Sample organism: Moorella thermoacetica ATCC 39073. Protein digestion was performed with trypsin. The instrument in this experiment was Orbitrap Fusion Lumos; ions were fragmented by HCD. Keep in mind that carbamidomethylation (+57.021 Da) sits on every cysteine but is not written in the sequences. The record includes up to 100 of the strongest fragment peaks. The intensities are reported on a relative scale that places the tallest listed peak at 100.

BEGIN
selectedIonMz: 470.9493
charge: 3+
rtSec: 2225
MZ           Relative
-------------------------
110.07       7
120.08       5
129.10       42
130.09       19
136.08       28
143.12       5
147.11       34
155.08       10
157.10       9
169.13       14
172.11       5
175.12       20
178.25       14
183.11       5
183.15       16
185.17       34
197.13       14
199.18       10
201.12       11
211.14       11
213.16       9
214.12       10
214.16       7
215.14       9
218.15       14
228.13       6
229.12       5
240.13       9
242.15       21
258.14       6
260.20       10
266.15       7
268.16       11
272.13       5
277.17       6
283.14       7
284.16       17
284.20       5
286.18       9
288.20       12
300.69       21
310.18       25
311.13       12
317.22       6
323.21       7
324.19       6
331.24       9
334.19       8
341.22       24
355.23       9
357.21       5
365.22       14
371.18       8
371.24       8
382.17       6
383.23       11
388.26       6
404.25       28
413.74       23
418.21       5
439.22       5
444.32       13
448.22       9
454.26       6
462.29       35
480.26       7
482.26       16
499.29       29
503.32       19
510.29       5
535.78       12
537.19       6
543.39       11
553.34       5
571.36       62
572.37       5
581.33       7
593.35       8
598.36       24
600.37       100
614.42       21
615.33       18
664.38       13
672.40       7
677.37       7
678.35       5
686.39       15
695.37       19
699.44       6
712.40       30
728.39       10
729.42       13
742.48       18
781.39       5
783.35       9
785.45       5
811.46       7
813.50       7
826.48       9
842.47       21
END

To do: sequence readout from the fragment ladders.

Given a precursor m/z of 470.9493 and a charge of 3+, the neutral mass equals 1409.826 Da.

y series, read from the C-terminus, beginning at water plus a proton (19.018):
y1 147.11: +128.09 = K
y2 218.15: +71.04 = A
y3 317.22: +99.07 = V
y4 404.25: +87.03 = S
y5 503.32: +99.07 = V
y6 600.37: +97.05 = P
y7 699.44: +99.07 = V
Remaining mass between the last y ion and MH+: 711.39 = a stretch that the mass alone does not identify

Series: b; read from: N-terminus; start: a proton (1.007):
b2 258.14: +257.13 = possibly A + W, or E + K, or R + T
b4 499.29: +241.15 = possibly L/I + Q
b5 598.36: +99.07 = V
b6 712.40: +114.04 = N
b7 811.46: +99.06 = V

Sequence with mass gaps: [257.13][241.15]VNVPVSVAK.

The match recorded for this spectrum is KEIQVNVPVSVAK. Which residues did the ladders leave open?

- KE: calculated 257.138, observed 257.13
- IQ: calculated 241.143, observed 241.15
The peptide's calculated mass is 1409.824 Da.

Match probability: 0.99
What each peak is: y1-H2O at 129.10, y1-NH3 at 130.09, y1 at 147.11, y2-NH3 at 201.12, y2 at 218.15, b2-H2O at 240.13, b2 at 258.14, int. PVS-H2O at 266.15, int. PVS at 284.16, y6++ at 300.69, y3 at 317.22, y7-H2O++ at 341.22, int. VSVA at 357.21, int. VPVS at 383.23, y4 at 404.25, int. PVSVA at 454.26, b4-NH3 at 482.26, b4 at 499.29, y5 at 503.32, b5-NH3 at 581.33, b5 at 598.36, y6 at 600.37, b6-NH3 at 695.37, y7 at 699.44, b6 at 712.40, b7 at 811.46
Probably mixed in: VGVDPSVIR [z=2] - b2 at 157.10, y1 at 175.12, y2 at 288.20, y5 at 571.36, y6 at 686.39, y7 at 785.45, y8 at 842.47